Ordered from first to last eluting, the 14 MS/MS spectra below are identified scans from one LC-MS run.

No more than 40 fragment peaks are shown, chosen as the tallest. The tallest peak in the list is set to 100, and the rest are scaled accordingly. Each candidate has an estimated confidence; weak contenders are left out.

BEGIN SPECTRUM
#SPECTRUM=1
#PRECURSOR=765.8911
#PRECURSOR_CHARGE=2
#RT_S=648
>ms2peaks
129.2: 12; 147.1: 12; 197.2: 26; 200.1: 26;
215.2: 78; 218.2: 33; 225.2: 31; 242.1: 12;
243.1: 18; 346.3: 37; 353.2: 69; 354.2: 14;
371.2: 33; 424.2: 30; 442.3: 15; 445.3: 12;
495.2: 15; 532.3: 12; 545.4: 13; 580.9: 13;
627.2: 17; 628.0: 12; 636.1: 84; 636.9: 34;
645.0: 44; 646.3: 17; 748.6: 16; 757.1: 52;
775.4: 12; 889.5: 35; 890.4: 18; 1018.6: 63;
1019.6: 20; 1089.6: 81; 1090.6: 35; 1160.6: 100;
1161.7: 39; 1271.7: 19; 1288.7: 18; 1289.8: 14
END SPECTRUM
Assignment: EIQAAENENSVKAK
P(correct): 0.99
Not ruled out: n/a
Calculated mass: 1529.7686 Da; Share of listed intensity explained: 83%; Neutral mass: 1529.768 Da
Ion assignments: [(147.1, "y1"), (218.2, "y2"), (346.3, "y3"), (445.3, "y4"), (532.3, "y5"), (646.3, "y6"), (775.4, "y7"), (889.5, "y8"), (1018.6, "y9"), (1089.6, "y10"), (545.4, "y10 2+"), (1160.6, "y11"), (580.9, "y11 2+"), (1288.7, "y12"), (645.0, "y12 2+"), (243.1, "b2"), (371.2, "b3"), (442.3, "b4"), (129.2, "y1-H2O"), (200.1, "y2-H2O"), (1271.7, "y12-NH3"), (225.2, "b2-H2O"), (353.2, "b3-H2O"), (424.2, "b4-H2O"), (495.2, "b5-H2O"), (215.2, "a2"), (757.1, "p-H2O 2+"), (890.4, "y8 isotope"), (1019.6, "y9 isotope"), (1090.6, "y10 isotope"), (1161.7, "y11 isotope"), (1289.8, "y12 isotope")]

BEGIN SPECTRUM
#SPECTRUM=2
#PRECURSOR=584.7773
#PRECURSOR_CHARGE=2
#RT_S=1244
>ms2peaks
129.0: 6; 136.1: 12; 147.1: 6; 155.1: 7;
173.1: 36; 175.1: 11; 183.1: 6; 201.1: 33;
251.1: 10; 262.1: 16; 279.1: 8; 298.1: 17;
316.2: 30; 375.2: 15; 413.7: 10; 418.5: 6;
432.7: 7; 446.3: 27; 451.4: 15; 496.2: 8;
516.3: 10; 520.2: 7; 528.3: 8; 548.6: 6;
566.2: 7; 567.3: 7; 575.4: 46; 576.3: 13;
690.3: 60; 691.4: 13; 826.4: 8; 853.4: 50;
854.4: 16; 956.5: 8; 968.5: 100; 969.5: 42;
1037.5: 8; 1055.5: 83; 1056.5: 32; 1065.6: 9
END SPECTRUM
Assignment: LSDYDEAISR
P(correct): 0.99
Not ruled out: n/a
Calculated mass: 1167.5408 Da; Share of listed intensity explained: 84%; Neutral mass: 1167.540 Da
Ion assignments: [(175.1, "y1"), (262.1, "y2"), (375.2, "y3"), (446.3, "y4"), (575.4, "y5"), (690.3, "y6"), (853.4, "y7"), (968.5, "y8"), (1055.5, "y9"), (528.3, "y9 2+"), (201.1, "b2"), (316.2, "b3"), (279.1, "y5-H2O 2+"), (1037.5, "y9-H2O"), (183.1, "b2-H2O"), (298.1, "b3-H2O"), (173.1, "a2"), (451.4, "a4"), (566.2, "a5"), (136.1, "imm. Y"), (691.4, "y6 isotope"), (854.4, "y7 isotope"), (969.5, "y8 isotope"), (1056.5, "y9 isotope")]

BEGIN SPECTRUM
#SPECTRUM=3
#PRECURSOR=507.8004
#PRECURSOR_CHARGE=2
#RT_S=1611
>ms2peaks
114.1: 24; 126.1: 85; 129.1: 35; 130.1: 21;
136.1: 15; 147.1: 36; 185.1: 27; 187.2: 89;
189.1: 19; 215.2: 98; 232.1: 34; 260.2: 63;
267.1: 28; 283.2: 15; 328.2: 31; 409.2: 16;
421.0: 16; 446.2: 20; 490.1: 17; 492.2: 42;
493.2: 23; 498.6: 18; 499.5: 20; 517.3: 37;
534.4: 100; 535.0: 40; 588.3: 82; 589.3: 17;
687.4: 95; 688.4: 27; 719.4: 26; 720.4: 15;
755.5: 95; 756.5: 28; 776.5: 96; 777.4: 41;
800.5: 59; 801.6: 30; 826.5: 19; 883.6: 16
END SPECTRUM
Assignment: TLIVAAVDGR
P(correct): 0.99
Not ruled out: n/a
Calculated mass: 1013.5869 Da; Share of listed intensity explained: 40%; Neutral mass: 1013.586 Da
Ion assignments: [(232.1, "y2"), (446.2, "y4"), (517.3, "y5"), (588.3, "y6"), (687.4, "y7"), (800.5, "y8"), (215.2, "b2"), (328.2, "b3"), (409.2, "b4-H2O"), (187.2, "a2"), (498.6, "p-H2O 2+"), (589.3, "y6 isotope"), (688.4, "y7 isotope"), (801.6, "y8 isotope")]

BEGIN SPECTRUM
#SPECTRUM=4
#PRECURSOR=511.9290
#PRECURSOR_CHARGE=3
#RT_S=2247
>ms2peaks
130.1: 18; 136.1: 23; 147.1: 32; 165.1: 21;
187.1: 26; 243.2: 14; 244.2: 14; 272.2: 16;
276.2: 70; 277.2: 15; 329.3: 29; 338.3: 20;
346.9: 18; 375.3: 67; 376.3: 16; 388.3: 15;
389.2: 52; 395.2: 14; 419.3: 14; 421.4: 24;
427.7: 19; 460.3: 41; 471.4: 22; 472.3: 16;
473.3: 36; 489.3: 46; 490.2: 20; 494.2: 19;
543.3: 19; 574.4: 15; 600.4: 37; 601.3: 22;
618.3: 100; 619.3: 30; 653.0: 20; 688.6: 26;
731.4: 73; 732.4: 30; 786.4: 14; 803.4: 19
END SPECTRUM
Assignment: FQLATNQLENPMK
P(correct): 0.99
Not ruled out: n/a
Calculated mass: 1532.7657 Da; Share of listed intensity explained: 66%; Neutral mass: 1532.765 Da
Ion assignments: [(147.1, "y1"), (375.3, "y3"), (489.3, "y4"), (618.3, "y5"), (731.4, "y6"), (276.2, "b2"), (389.2, "b3"), (460.3, "b4"), (338.3, "b6 2+"), (803.4, "b7"), (130.1, "y1-NH3"), (600.4, "y5-H2O"), (421.4, "y7-H2O 2+"), (543.3, "b5-H2O"), (329.3, "b6-H2O 2+"), (786.4, "b7-NH3"), (376.3, "y3 isotope"), (490.2, "y4 isotope"), (619.3, "y5 isotope"), (732.4, "y6 isotope")]

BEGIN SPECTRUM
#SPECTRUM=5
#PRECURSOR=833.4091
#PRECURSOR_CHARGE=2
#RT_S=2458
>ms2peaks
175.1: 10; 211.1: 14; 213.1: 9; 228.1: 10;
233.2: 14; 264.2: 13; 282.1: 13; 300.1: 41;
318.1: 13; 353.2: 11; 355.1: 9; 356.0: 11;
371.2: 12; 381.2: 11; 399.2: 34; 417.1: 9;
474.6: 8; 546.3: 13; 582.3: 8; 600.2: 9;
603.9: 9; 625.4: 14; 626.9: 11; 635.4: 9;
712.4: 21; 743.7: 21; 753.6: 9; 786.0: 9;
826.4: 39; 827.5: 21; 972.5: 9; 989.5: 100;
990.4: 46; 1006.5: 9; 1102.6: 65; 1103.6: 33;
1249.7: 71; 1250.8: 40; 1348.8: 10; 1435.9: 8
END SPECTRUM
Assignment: ETSVFIYNSSSLYR
P(correct): 0.99
Not ruled out: n/a
Calculated mass: 1664.8046 Da; Share of listed intensity explained: 74%; Neutral mass: 1664.804 Da
Ion assignments: [(175.1, "y1"), (625.4, "y5"), (712.4, "y6"), (826.4, "y7"), (989.5, "y8"), (1102.6, "y9"), (1249.7, "y10"), (1348.8, "y11"), (1435.9, "y12"), (318.1, "b3"), (417.1, "b4"), (972.5, "y8-NH3"), (213.1, "b2-H2O"), (300.1, "b3-H2O"), (399.2, "b4-H2O"), (546.3, "b5-H2O"), (827.5, "y7 isotope"), (990.4, "y8 isotope"), (1103.6, "y9 isotope"), (1250.8, "y10 isotope")]

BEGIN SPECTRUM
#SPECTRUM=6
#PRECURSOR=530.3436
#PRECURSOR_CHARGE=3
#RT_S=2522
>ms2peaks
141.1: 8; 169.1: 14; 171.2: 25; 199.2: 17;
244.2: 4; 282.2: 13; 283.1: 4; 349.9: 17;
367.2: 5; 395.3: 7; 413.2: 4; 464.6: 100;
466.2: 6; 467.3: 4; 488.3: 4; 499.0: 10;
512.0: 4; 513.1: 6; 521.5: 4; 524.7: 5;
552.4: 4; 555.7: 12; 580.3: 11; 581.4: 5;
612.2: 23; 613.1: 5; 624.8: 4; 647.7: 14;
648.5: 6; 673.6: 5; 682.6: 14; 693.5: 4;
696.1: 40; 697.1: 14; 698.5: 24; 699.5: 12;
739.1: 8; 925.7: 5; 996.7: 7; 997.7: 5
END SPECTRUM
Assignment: VVPALIANIPIKNVK
P(correct): 0.99
Not ruled out: n/a
Calculated mass: 1588.0076 Da; Share of listed intensity explained: 67%; Neutral mass: 1588.009 Da
Ion assignments: [(488.3, "y4"), (698.5, "y6"), (349.9, "y6 2+"), (925.7, "y8"), (996.7, "y9"), (499.0, "y9 2+"), (555.7, "y10 2+"), (612.2, "y11 2+"), (647.7, "y12 2+"), (696.1, "y13 2+"), (464.6, "y13 3+"), (199.2, "b2"), (367.2, "b4"), (171.2, "a2"), (524.7, "p-H2O 3+"), (699.5, "y6 isotope"), (997.7, "y9 isotope")]

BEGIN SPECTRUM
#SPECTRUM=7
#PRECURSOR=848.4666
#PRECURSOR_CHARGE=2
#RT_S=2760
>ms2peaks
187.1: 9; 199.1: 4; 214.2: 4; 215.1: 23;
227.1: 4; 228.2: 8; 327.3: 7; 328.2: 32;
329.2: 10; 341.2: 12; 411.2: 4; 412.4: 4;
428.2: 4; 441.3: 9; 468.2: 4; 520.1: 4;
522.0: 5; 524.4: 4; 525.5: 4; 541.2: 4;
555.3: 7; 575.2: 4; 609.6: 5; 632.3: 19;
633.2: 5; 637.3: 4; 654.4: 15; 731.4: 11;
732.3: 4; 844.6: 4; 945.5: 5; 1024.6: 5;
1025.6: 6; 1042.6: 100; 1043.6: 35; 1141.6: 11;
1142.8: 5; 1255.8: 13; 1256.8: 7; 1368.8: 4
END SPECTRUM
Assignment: DVLLNVPTIVGGNGAEK
P(correct): 0.99
Not ruled out: n/a
Calculated mass: 1694.9203 Da; Share of listed intensity explained: 80%; Neutral mass: 1694.919 Da
Ion assignments: [(575.2, "y6"), (632.3, "y7"), (731.4, "y8"), (844.6, "y9"), (945.5, "y10"), (1042.6, "y11"), (522.0, "y11 2+"), (1141.6, "y12"), (1255.8, "y13"), (1368.8, "y14"), (215.1, "b2"), (328.2, "b3"), (441.3, "b4"), (555.3, "b5"), (654.4, "b6"), (1024.6, "y11-H2O"), (1025.6, "y11-NH3"), (637.3, "b6-NH3"), (187.1, "a2"), (633.2, "y7 isotope"), (732.3, "y8 isotope"), (1043.6, "y11 isotope"), (1142.8, "y12 isotope"), (1256.8, "y13 isotope")]

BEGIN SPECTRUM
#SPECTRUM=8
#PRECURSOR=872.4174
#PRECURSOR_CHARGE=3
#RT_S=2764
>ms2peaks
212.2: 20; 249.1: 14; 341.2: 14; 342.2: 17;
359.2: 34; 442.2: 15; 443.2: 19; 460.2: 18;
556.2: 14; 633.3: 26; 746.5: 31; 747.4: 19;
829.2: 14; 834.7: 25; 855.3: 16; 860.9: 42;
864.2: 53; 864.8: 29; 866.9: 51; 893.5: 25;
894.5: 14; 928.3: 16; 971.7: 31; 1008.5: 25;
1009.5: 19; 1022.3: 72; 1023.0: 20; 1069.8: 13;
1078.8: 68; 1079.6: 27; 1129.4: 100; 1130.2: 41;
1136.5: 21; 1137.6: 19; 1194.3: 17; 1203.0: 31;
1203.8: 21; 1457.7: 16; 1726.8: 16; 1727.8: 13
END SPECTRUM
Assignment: NPFTLTSKPGDGTYQDFLNNETR
P(correct): 0.99
Not ruled out: n/a
Calculated mass: 2614.2300 Da; Share of listed intensity explained: 72%; Neutral mass: 2614.230 Da
Ion assignments: [(633.3, "y5"), (746.5, "y6"), (893.5, "y7"), (1008.5, "y8"), (1136.5, "y9"), (1457.7, "y12"), (1726.8, "y15"), (864.2, "y15 2+"), (928.3, "y16 2+"), (971.7, "y17 2+"), (1022.3, "y18 2+"), (1078.8, "y19 2+"), (1129.4, "y20 2+"), (1203.0, "y21 2+"), (834.7, "y22 3+"), (212.2, "b2"), (359.2, "b3"), (460.2, "b4"), (341.2, "b3-H2O"), (342.2, "b3-NH3"), (442.2, "b4-H2O"), (443.2, "b4-NH3"), (556.2, "b5-NH3"), (747.4, "y6 isotope"), (894.5, "y7 isotope"), (1009.5, "y8 isotope"), (1137.6, "y9 isotope"), (1727.8, "y15 isotope")]

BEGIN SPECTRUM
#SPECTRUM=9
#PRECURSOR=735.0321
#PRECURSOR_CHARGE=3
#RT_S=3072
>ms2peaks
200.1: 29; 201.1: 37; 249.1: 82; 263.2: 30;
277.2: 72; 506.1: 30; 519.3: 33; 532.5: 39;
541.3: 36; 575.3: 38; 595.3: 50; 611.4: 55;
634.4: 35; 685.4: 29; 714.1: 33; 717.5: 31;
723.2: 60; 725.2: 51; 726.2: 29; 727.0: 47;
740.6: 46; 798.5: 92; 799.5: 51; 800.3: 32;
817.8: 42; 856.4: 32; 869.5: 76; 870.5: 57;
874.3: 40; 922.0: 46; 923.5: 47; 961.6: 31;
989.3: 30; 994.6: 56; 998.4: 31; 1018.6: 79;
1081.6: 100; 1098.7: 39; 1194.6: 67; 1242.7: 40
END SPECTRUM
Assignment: VWRDGALYGSTQEEAFFVK
P(correct): 0.90
Not ruled out: n/a
Calculated mass: 2202.0746 Da; Share of listed intensity explained: 29%; Neutral mass: 2202.074 Da
Ion assignments: [(611.4, "y5"), (740.6, "y6"), (869.5, "y7"), (1098.7, "y9"), (1242.7, "y11"), (685.4, "b6"), (798.5, "b7"), (961.6, "b8"), (1018.6, "b9"), (799.5, "b7 isotope")]

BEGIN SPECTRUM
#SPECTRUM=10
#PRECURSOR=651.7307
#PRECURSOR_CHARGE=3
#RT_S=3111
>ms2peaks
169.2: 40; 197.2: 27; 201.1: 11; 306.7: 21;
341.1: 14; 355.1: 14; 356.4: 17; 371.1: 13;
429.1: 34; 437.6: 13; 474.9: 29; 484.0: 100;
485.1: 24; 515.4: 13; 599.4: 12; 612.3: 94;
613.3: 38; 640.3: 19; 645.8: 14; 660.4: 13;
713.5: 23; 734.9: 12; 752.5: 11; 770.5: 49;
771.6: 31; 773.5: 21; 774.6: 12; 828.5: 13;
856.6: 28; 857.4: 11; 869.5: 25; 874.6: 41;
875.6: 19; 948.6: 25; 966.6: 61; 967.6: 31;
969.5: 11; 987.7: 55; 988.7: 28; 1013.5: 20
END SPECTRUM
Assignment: KFLLGTITLPVGTPPITGK
P(correct): 0.99
Not ruled out: n/a
Calculated mass: 1952.1710 Da; Share of listed intensity explained: 71%; Neutral mass: 1952.170 Da
Ion assignments: [(515.4, "y5"), (612.3, "y6"), (306.7, "y6 2+"), (713.5, "y7"), (770.5, "y8"), (869.5, "y9"), (966.6, "y10"), (484.0, "y10 2+"), (660.4, "b6"), (773.5, "b7"), (874.6, "b8"), (987.7, "b9"), (752.5, "y8-H2O"), (948.6, "y10-H2O"), (474.9, "y10-H2O 2+"), (856.6, "b8-H2O"), (645.8, "p-H2O 3+"), (613.3, "y6 isotope"), (771.6, "y8 isotope"), (774.6, "b7 isotope"), (857.4, "b8-H2O isotope"), (967.6, "y10 isotope"), (988.7, "b9 isotope")]

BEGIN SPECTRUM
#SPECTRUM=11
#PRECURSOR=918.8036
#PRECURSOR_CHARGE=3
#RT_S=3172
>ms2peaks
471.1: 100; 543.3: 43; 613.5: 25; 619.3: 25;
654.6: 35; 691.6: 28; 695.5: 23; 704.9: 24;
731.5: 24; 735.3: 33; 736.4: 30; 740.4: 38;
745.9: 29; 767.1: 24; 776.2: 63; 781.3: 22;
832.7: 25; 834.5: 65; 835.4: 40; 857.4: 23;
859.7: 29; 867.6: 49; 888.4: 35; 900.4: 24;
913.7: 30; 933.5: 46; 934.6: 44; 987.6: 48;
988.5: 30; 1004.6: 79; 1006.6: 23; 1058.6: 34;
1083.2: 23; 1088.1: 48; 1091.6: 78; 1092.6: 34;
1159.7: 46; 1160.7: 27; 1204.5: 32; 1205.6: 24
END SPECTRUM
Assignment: ATAPASDEIKPEVVAAISAVVNEMGER
P(correct): 0.90
Not ruled out: n/a
Calculated mass: 2753.3906 Da; Share of listed intensity explained: 43%; Neutral mass: 2753.389 Da
Ion assignments: [(735.3, "y6"), (834.5, "y7"), (933.5, "y8"), (1004.6, "y9"), (1091.6, "y10"), (1204.5, "y11"), (1006.6, "y19 2+"), (704.9, "b14 2+"), (740.4, "b15 2+"), (776.2, "b16 2+"), (832.7, "b17 2+"), (731.5, "b15-H2O 2+"), (767.1, "b16-H2O 2+"), (835.4, "y7 isotope"), (1092.6, "y10 isotope"), (1205.6, "y11 isotope")]

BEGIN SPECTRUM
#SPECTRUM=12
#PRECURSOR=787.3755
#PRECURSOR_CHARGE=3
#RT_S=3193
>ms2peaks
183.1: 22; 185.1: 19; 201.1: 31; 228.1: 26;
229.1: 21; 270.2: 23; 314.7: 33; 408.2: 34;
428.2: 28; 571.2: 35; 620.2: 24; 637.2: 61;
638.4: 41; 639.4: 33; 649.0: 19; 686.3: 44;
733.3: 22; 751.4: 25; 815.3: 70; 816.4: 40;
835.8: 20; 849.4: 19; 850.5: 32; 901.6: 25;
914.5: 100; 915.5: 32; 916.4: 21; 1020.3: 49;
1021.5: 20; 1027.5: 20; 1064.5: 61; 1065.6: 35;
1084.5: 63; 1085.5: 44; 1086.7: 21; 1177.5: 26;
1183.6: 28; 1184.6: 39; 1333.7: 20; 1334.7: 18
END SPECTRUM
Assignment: EALNPFYNDIVGIVEDYM(+15.99)NK
P(correct): 0.99
Not ruled out: n/a
Calculated mass: 2359.1042 Da; Share of listed intensity explained: 57%; Neutral mass: 2359.105 Da
Ion assignments: [(408.2, "y3"), (571.2, "y4"), (686.3, "y5"), (815.3, "y6"), (914.5, "y7"), (1027.5, "y8"), (1084.5, "y9"), (1183.6, "y10"), (649.0, "y11 2+"), (201.1, "b2"), (428.2, "b4"), (1064.5, "b9"), (1177.5, "b10"), (1333.7, "b12"), (183.1, "b2-H2O"), (816.4, "y6 isotope"), (915.5, "y7 isotope"), (1065.6, "b9 isotope"), (1085.5, "y9 isotope"), (1334.7, "b12 isotope")]

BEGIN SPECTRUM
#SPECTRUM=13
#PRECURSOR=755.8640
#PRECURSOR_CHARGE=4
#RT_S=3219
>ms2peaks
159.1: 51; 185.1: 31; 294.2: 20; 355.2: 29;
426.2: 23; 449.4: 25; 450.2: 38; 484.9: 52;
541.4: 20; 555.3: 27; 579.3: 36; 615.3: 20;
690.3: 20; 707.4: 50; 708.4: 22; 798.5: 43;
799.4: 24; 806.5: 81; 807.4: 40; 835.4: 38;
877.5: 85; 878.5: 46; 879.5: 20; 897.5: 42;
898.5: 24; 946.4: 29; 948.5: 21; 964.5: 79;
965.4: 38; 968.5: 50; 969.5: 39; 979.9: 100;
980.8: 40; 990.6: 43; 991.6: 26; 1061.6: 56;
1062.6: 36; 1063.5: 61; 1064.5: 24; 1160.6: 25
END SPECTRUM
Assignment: IASFDDADEVPAWAEGWVALAVQEGVM(+15.99)K
P(correct): 0.90
Not ruled out: n/a
Calculated mass: 3019.4273 Da; Share of listed intensity explained: 68%; Neutral mass: 3019.427 Da
Ion assignments: [(294.2, "y2"), (450.2, "y4"), (579.3, "y5"), (707.4, "y6"), (806.5, "y7"), (877.5, "y8"), (990.6, "y9"), (1061.6, "y10"), (1160.6, "y11"), (979.9, "y18 2+"), (185.1, "b2"), (835.4, "b8"), (964.5, "b9"), (1063.5, "b10"), (690.3, "y6-NH3"), (946.4, "b9-H2O"), (159.1, "imm. W"), (708.4, "y6 isotope"), (807.4, "y7 isotope"), (878.5, "y8 isotope"), (965.4, "b9 isotope"), (991.6, "y9 isotope"), (1062.6, "y10 isotope"), (1064.5, "b10 isotope")]

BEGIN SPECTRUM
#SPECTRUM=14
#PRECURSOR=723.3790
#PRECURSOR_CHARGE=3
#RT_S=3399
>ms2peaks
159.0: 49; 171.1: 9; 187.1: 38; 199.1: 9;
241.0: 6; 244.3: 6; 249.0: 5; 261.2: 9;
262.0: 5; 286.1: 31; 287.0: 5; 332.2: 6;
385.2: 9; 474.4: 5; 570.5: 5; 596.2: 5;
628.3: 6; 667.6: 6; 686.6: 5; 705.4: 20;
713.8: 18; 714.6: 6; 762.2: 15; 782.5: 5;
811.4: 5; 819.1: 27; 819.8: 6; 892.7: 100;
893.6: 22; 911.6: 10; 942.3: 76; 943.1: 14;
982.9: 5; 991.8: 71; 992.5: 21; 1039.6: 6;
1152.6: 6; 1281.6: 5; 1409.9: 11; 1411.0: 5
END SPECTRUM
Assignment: SVVVFNLGAELKEDATYANK
P(correct): 0.99
Not ruled out: n/a
Calculated mass: 2167.1161 Da; Share of listed intensity explained: 74%; Neutral mass: 2167.115 Da
Ion assignments: [(261.2, "y2"), (332.2, "y3"), (596.2, "y5"), (782.5, "y7"), (1039.6, "y9"), (1152.6, "y10"), (1281.6, "y11"), (1409.9, "y13"), (705.4, "y13 2+"), (762.2, "y14 2+"), (819.1, "y15 2+"), (892.7, "y16 2+"), (942.3, "y17 2+"), (991.8, "y18 2+"), (187.1, "b2"), (286.1, "b3"), (385.2, "b4"), (244.3, "y2-NH3"), (159.0, "a2"), (1411.0, "y13 isotope")]

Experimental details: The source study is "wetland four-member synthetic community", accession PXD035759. Recorded for this sample: organism: Ruminiclostridium cellulolyticum + Desulfovibrio vulgaris + Methanospirillum hungatei + Methanosaeta concilii; strain: H10 + Hildenborough + JF-1 + GP6; material: cells (quad-culture cell pellet); medium: modified VM medium with 10 g/L cellulose. The proteins underwent trypsin digestion. Fragmentation by HCD; spectra measured on LTQ Orbitrap Elite. The fragment scans are low resolution (about ±0.5 m/z).